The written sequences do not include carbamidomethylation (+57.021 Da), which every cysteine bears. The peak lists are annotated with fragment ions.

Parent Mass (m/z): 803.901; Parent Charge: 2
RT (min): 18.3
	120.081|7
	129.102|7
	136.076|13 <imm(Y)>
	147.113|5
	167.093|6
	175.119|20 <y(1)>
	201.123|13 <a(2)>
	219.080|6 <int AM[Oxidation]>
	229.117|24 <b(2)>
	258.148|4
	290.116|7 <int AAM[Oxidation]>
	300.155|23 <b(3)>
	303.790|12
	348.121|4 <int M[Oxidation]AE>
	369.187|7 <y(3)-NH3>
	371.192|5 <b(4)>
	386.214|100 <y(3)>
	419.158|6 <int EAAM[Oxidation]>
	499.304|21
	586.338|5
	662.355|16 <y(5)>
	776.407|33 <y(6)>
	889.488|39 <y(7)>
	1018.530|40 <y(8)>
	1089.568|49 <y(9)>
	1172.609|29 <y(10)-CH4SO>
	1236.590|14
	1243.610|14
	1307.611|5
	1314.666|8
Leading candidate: VEAAM[Oxidation]AELNYIPNR
Posterior probability: 99%
Modifications: oxidation on M5
Calculated mass: 1605.7821 Da
Intensity explained: 80%

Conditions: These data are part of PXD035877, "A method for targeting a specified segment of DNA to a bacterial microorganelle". In terms of species, the sample is from Escherichia coli. Sample conditions: strain: JW0336 (Keio collection, lacI deletion); material: affinity-purified Pdu microcompartments; treatment: L-arabinose induction; dose: 0.4% L-arabinose; time: 1 h induction; medium: M9 minimal medium with 0.2% glucose; extract: SDS-PAGE gel band tryptic digest; method: nanoLC C18, solariX XR FT-ICR, HCD MS/MS. Digest: trypsin. The technique used to fragment the peptides was HCD.